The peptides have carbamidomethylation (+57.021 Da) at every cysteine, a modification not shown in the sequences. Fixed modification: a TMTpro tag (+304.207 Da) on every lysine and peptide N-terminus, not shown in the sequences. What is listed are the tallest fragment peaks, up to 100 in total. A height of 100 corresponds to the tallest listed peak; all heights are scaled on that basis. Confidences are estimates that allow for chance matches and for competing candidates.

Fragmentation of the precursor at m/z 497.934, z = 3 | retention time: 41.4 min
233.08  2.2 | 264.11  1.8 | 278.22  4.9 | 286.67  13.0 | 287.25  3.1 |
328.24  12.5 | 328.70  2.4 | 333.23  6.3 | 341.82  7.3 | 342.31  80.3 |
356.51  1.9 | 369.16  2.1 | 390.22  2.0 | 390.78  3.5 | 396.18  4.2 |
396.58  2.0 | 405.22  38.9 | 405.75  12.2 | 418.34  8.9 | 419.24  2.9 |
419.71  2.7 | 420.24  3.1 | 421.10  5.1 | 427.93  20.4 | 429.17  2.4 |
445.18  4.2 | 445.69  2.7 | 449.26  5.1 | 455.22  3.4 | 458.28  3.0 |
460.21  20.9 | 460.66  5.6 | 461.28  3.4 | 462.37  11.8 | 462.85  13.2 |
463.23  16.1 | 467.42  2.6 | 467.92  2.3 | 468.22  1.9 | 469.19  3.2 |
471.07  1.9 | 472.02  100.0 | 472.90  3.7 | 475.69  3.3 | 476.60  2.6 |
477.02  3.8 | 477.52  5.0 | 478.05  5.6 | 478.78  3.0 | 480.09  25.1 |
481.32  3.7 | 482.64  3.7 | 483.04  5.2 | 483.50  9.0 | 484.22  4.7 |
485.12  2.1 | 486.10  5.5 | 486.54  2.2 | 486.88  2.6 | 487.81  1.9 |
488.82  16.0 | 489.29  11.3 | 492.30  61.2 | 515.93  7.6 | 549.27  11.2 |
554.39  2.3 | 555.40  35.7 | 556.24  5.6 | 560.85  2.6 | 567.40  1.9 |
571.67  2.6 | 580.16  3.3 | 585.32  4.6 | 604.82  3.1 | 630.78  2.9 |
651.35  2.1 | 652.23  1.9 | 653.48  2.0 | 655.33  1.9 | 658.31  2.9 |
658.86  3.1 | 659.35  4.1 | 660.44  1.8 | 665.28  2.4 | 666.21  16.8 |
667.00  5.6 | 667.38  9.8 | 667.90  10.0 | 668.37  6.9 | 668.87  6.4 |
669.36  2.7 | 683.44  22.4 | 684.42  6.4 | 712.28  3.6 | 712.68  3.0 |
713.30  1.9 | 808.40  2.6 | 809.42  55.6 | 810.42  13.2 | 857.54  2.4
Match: IHQPYSETGR [0.99]
PTMs: only the fixed ones; Formula: C59[13C]7H103N17[15N]2O20; Calculated monoisotopic mass: 1490.7802 Da; Share of listed intensity explained: 55%; Protein: ATP-dependent Clp protease proteolytic subunit (clpP, A0A291Q7T0); Position in protein: 154-163; Taxon: Streptomyces formicae; Residues whose order the peaks leave open: T8-R10
Peaks accounted for: {"333.23": "y3", "462.37": "y4", "549.27": "y5", "712.28": "y6", "809.42": "y7", "405.22": "y7^2+", "418.34": "b1", "555.40": "b2", "683.44": "b3", "342.31": "b3^2+", "472.02": "b5^2+", "460.21": "y8-H2O^2+", "463.23": "b5-H2O^2+", "492.30": "prec-H2O^3+", "419.24": "b1 isotope", "556.24": "b2 isotope", "684.42": "b3 isotope", "810.42": "y7 isotope"}

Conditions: The analysed material came from Streptomyces formicae. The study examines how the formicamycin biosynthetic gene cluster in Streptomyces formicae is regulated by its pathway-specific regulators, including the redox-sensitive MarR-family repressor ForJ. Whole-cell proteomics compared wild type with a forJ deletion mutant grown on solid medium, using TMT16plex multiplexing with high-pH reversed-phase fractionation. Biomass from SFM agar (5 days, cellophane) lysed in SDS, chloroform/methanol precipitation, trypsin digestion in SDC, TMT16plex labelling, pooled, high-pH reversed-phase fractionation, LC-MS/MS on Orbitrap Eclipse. Recorded for this sample: material: whole-cell biomass; medium: SFM agar; time: 5 days growth. Proteolytic enzyme: trypsin. The measurements used Orbitrap Eclipse as the mass spectrometer and CID for fragmentation. Fragment masses are of low resolution, good to about 0.5 m/z.